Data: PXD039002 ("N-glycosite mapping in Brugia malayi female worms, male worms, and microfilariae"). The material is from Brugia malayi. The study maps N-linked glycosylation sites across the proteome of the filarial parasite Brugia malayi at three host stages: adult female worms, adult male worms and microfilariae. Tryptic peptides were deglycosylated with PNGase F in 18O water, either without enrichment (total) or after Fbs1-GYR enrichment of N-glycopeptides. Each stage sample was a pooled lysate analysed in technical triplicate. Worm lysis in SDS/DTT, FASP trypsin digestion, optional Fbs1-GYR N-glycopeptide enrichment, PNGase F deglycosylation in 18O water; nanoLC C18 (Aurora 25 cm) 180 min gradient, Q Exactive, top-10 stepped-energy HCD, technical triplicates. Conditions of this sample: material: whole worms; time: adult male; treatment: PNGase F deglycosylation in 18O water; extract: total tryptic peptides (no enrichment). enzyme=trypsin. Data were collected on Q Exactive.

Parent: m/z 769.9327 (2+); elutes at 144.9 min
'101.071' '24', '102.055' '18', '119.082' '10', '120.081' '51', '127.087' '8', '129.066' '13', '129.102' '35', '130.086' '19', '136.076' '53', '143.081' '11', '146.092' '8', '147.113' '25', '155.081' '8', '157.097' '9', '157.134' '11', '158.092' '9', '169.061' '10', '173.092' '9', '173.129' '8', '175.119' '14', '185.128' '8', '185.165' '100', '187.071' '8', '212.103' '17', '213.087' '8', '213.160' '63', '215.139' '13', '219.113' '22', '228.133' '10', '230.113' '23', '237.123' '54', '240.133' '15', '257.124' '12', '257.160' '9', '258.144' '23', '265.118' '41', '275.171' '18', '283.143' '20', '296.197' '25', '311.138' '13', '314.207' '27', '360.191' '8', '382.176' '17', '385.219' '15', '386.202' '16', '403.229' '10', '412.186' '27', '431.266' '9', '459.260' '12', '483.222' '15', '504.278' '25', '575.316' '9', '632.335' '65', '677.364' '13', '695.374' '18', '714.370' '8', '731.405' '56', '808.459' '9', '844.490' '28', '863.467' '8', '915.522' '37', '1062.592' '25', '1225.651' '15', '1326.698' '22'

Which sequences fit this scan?
VITYFAIVGATQQK
Assignment confidence: 0.99
Close rivals: none in contention

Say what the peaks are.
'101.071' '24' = imm Q, '102.055' '18' = none, '119.082' '10' = none, '120.081' '51' = imm F, '127.087' '8' = none, '129.066' '13' = int GA, '129.102' '35' = y1-18, '130.086' '19' = y1-17, '136.076' '53' = imm Y, '143.081' '11' = none, '146.092' '8' = none, '147.113' '25' = y1, '155.081' '8' = int AT-18, '157.097' '9' = int VG, '157.134' '11' = int AI-28, '158.092' '9' = none, '169.061' '10' = none, '173.092' '9' = int AT, '173.129' '8' = none, '175.119' '14' = none, '185.128' '8' = int AI, '185.165' '100' = a2, '187.071' '8' = none, '212.103' '17' = int TQ-18, '213.087' '8' = none, '213.160' '63' = b2, '215.139' '13' = int IT, '219.113' '22' = int FA, '228.133' '10' = int VGA, '230.113' '23' = int TQ, '237.123' '54' = int TY-28, '240.133' '15' = none, '257.124' '12' = int QQ, '257.160' '9' = y2-18, '258.144' '23' = y2-17, '265.118' '41' = int TY, '275.171' '18' = y2, '283.143' '20' = int YF-28, '296.197' '25' = b3-18, '311.138' '13' = int YF, '314.207' '27' = b3, '360.191' '8' = none, '382.176' '17' = int YFA, '385.219' '15' = y3-18, '386.202' '16' = y3-17, '403.229' '10' = y3, '412.186' '27' = int TYF, '431.266' '9' = int FAIV, '459.260' '12' = b4-18, '483.222' '15' = int TYFA, '504.278' '25' = y4, '575.316' '9' = y5, '632.335' '65' = y6, '677.364' '13' = b6-18, '695.374' '18' = b6, '714.370' '8' = y7-17, '731.405' '56' = y7, '808.459' '9' = b7, '844.490' '28' = y8, '863.467' '8' = none, '915.522' '37' = y9, '1062.592' '25' = y10, '1225.651' '15' = y11, '1326.698' '22' = y12

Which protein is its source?
BMA-MYO-3 (Bma-myo-3, A0A1P6BIP7), residues 197 to 210.

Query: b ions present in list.
b2, b3, b6 and b7.